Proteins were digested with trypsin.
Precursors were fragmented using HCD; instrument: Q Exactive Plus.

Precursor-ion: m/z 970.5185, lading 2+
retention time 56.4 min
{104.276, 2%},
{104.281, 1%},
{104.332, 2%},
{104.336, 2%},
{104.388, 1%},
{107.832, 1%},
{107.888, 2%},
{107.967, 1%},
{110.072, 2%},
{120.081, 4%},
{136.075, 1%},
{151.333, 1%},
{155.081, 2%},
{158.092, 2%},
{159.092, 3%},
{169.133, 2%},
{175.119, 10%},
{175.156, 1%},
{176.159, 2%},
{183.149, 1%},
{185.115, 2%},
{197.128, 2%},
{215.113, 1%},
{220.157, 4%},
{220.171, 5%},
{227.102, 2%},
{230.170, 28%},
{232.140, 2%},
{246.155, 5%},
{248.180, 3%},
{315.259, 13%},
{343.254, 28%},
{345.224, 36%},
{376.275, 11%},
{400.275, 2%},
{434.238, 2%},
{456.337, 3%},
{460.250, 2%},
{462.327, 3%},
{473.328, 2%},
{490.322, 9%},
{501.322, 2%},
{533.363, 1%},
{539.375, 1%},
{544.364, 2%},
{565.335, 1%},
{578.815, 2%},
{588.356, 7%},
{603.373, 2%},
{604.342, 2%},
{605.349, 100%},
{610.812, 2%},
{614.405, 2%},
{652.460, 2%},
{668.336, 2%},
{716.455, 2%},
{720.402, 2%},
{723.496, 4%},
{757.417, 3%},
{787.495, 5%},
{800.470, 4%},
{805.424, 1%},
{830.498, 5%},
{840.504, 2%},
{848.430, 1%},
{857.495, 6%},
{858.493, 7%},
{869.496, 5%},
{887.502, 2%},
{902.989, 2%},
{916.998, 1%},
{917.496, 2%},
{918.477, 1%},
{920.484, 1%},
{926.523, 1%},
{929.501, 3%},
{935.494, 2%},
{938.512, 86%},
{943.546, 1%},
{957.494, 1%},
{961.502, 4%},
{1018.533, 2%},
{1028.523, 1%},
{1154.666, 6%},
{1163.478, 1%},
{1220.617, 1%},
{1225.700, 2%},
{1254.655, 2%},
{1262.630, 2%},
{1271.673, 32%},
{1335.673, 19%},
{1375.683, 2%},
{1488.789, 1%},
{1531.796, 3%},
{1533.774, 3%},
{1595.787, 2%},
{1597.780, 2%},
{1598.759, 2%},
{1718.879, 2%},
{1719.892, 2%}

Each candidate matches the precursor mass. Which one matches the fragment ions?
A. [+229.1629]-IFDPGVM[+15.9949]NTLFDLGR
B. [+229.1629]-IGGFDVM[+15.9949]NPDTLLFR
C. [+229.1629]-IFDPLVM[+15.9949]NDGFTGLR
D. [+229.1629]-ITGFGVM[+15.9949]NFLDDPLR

A, namely [+229.1629]-IFDPGVM[+15.9949]NTLFDLGR. Ion matches (b and y): 15 for A, 4 for B, 9 for C and 4 for D.

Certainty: 90%
What each peak is:
605.349 b3
938.512 precursor-CH4SO^2
345.224 y3
1271.673 y12-CH4SO
343.254 b1
230.170 whole tag
1335.673 y12
315.259 a1
175.119 y1
490.322 b2
858.493 b6
830.498 a6
961.502 precursor-H2O^2
120.081 imm(F)
1531.796 b12-CH4SO
1533.774 y14-CH4SO
462.327 a2
1595.787 b12
232.140 y2
610.812 y11-H2O^2
1018.533 y9-CH4SO
720.402 y6
935.494 y8
460.250 y4
668.336 y12^2
158.092 y1-NH3
1597.780 y14
155.081 internal-PG
215.113 y2-NH3
1220.617 b9